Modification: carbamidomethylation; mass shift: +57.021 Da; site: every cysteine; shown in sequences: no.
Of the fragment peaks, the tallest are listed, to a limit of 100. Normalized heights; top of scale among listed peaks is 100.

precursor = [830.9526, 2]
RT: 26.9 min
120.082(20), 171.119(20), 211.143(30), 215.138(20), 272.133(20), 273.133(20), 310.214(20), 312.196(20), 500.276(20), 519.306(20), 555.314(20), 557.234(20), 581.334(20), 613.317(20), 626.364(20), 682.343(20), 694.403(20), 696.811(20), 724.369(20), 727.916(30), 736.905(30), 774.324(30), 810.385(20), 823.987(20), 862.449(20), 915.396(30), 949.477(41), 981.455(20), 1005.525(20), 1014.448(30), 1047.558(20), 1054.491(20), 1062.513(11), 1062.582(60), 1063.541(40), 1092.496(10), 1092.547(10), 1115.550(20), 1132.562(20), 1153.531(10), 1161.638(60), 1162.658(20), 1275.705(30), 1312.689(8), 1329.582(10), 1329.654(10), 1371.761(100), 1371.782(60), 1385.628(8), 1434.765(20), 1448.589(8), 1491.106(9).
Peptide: STTPIVISDIDGTITK
Reliability: strong, 90%
Alternatives: none found
Modified residues: none | Calculated monoisotopic mass: 1659.8931 Da | Precursor mass error: -1.5 ppm | Backbone bonds with an ion: 7 of 15 | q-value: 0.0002 | Observed mass: 1659.891 Da
Ion assignments:
mz,ion
519.306,y5
862.449,y8
949.477,y9
1062.582,y10
1161.638,y11
1371.782,y13
736.905,y14²⁺
500.276,b5
727.916,y14-H2O²⁺
581.334,b6-H2O
694.403,b7-H2O
310.214,internal-PIV

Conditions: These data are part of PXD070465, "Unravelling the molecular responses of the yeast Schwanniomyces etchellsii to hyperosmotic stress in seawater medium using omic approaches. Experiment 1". Digestion: trypsin. MS instrument: TripleTOF 6600+.